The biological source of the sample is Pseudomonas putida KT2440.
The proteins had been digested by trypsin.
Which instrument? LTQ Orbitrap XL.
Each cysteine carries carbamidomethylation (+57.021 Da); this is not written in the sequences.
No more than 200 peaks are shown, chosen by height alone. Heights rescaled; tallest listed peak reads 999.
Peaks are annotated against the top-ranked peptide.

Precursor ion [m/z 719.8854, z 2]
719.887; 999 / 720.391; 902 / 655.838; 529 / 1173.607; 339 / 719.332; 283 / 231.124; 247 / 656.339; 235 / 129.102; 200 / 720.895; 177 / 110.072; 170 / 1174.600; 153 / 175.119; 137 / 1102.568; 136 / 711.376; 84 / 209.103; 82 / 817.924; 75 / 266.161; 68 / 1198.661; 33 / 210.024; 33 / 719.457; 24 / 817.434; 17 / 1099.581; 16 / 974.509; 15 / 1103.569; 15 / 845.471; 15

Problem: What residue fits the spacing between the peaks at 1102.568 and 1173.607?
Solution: It works out to 71.039, which fits alanine (A) (residue mass 71.037).

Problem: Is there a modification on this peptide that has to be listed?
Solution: No, none.

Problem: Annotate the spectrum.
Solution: 110.07 (imm. H), 175.12 (y1), 209.10 (internal-HA), 266.16 (b2), 655.84 (y11++), 656.34 (y11++ isotope), 711.38 (p-NH3++), 719.89 (p++), 720.39 (p++ isotope), 720.90 (p++ 2nd isotope), 845.47 (y7), 974.51 (y8), 1102.57 (y9), 1103.57 (y9 isotope), 1173.61 (y10), 1174.60 (y10 isotope)

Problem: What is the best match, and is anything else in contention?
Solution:
1. KHAQELVESLER | 99%

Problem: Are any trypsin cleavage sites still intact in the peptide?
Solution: 1 missed: after K1.

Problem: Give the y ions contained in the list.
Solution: y1, y7, y8, y9, y10 and y11.